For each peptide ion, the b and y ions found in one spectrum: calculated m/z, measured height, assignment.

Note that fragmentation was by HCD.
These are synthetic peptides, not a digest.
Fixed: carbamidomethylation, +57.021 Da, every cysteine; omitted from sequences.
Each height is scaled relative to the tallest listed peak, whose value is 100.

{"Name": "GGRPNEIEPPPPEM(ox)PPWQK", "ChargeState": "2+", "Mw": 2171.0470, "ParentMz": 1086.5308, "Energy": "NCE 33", "productMz": [147.113, 271.151, 275.171, 461.251, 475.738, 524.265, 558.303, 572.791, 611.290, 655.356, 685.839, 724.374, 759.356, 802.392, 853.416, 950.469, 951.459, 1028.487, 1047.522, 1125.540, 1144.575, 1319.645, 1370.670, 1517.705], "intensity": [3, 13, 5, 4, 7, 8, 14, 10, 13, 100, 3, 12, 9, 6, 98, 21, 9, 3, 12, 6, 8, 12, 42, 22], "ann": ["y1", "b3", "y2", "y3", "b9 2+", "b10 2+", "y4", "b11 2+", "b6", "y5", "b13 2+", "b7", "b14 2+", "y6", "b8", "b9", "y16 2+", "y8", "b10", "y9", "b11", "y11", "b13", "b14"]}

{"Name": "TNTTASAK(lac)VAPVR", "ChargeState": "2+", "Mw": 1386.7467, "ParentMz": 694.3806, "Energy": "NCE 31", "productMz": [175.119, 216.098, 317.146, 371.235, 371.240, 418.193, 442.277, 450.269, 541.346, 647.299, 741.462, 812.499, 899.531, 970.568, 1071.616, 1172.663], "intensity": [100, 23, 13, 26, 26, 2, 30, 7, 21, 4, 18, 49, 49, 41, 25, 10], "ann": ["y1", "b2", "b3", "y6 2+", "y3", "b4", "y4", "y8 2+", "y5", "b7", "y6", "y7", "y8", "y9", "y10", "y11"]}

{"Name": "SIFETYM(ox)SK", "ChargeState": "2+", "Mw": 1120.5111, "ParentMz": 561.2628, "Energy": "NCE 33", "productMz": [147.113, 201.123, 234.145, 348.192, 381.180, 461.205, 544.244, 645.291, 774.334, 921.402], "intensity": [23, 57, 17, 8, 25, 7, 21, 75, 39, 100], "ann": ["y1", "b2", "y2", "b3", "y3", "y7 2+", "y4", "y5", "y6", "y7"]}

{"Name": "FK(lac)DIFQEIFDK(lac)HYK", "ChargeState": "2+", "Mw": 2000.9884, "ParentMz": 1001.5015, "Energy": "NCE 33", "productMz": [147.113, 310.176, 348.192, 447.235, 463.219, 576.290, 576.303, 647.351, 723.371, 762.378, 909.446, 980.472, 1022.531, 1093.556, 1151.573, 1279.632, 1426.700, 1539.784, 1654.811], "intensity": [11, 8, 45, 23, 100, 10, 10, 31, 3, 13, 25, 4, 15, 4, 16, 10, 24, 7, 11], "ann": ["y1", "y2", "b2", "y3", "b3", "y8 2+", "b4", "y4", "b5", "y5", "y6", "b7", "y7", "b8", "y8", "y9", "y10", "y11", "y12"]}

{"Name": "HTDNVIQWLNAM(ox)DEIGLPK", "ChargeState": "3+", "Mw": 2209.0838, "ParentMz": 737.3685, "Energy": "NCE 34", "productMz": [147.113, 239.114, 244.166, 284.130, 340.672, 354.141, 357.250, 404.701, 414.271, 459.734, 468.184, 495.252, 497.741, 527.355, 567.252, 611.304, 646.823, 656.398, 680.336, 720.340, 771.425, 808.395, 918.460, 989.497, 994.474, 1103.540, 1107.558, 1216.624, 1221.601, 1292.638, 1402.703], "intensity": [20, 11, 81, 2, 11, 5, 7, 4, 23, 1, 20, 1, 6, 11, 99, 2, 3, 8, 58, 1, 6, 100, 13, 12, 32, 37, 9, 10, 3, 3, 5], "ann": ["y1", "b2", "y2", "b5 2+", "b6 2+", "b3", "y3", "b7 2+", "y4", "y8 2+", "b4", "y9 2+", "b8 2+", "y5", "b5", "b10 2+", "b11 2+", "y6", "b6", "b12 2+", "y7", "b7", "y8", "y9", "b8", "y10", "b9", "y11", "b10", "b11", "y12"]}

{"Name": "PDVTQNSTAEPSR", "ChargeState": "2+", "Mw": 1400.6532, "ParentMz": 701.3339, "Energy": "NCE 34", "productMz": [175.119, 213.087, 262.151, 312.155, 541.262, 843.384, 861.406, 1043.464, 1227.549], "intensity": [100, 2, 3, 2, 5, 5, 2, 9, 4], "ann": ["y1", "b2", "y2", "b3", "b5", "b8", "y8", "b10", "b12"]}

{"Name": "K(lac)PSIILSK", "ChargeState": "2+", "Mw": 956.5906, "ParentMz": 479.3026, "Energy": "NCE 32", "productMz": [147.113, 234.145, 298.176, 347.229, 379.245, 385.208, 460.313, 498.292, 573.397, 611.376, 660.429, 724.460, 757.482], "intensity": [35, 30, 39, 20, 32, 7, 13, 20, 7, 20, 31, 4, 100], "ann": ["y1", "y2", "b2", "y3", "y7 2+", "b3", "y4", "b4", "y5", "b5", "y6", "b6", "y7"]}

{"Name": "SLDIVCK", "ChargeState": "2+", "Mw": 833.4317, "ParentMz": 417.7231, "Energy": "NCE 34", "productMz": [147.113, 201.123, 307.143, 316.150, 406.212, 519.296, 634.323, 747.407], "intensity": [18, 45, 100, 12, 40, 13, 41, 2], "ann": ["y1", "b2", "y2", "b3", "y3", "y4", "y5", "y6"]}

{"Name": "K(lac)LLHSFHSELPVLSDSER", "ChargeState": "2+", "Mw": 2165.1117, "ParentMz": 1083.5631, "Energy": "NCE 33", "productMz": [175.119, 314.207, 391.194, 427.292, 506.221, 564.350, 593.253, 651.382, 798.451, 870.421, 902.458, 926.963, 935.510, 1015.542, 1022.542, 1144.584, 1151.584, 1231.616, 1264.668, 1368.675, 1515.744, 1573.874, 1602.776, 1739.835], "intensity": [45, 37, 73, 41, 13, 36, 12, 28, 10, 32, 100, 14, 17, 51, 14, 21, 17, 94, 25, 84, 52, 11, 67, 17], "ann": ["y1", "b2", "y3", "b3", "y4", "b4", "y5", "b5", "b6", "y15 2+", "y8", "y16 2+", "b7", "y9", "b8", "y10", "b9", "y11", "b10", "y12", "y13", "b13", "y14", "y15"]}

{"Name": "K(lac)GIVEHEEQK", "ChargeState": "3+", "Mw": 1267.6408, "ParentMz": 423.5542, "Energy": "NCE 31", "productMz": [147.113, 258.145, 275.171, 300.174, 335.661, 371.229, 404.214, 449.717, 497.746, 533.257, 534.770, 599.340, 670.315, 799.358, 898.427, 994.484], "intensity": [100, 59, 14, 2, 12, 13, 2, 19, 19, 22, 44, 13, 11, 2, 22, 3], "ann": ["y1", "b2", "y2", "b5 2+", "y5 2+", "b3", "y3", "y7 2+", "b8 2+", "y4", "y9 2+", "b5", "y5", "y6", "y7", "b8"]}

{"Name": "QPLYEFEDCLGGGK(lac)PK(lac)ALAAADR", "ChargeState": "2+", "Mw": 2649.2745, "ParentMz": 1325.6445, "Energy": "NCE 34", "productMz": [175.119, 226.119, 339.203, 361.183, 432.220, 503.257, 984.547, 1261.615, 1355.728], "intensity": [100, 16, 11, 10, 16, 19, 65, 18, 47], "ann": ["y1", "b2", "b3", "y3", "y4", "y5", "y9", "y22 2+", "y13"]}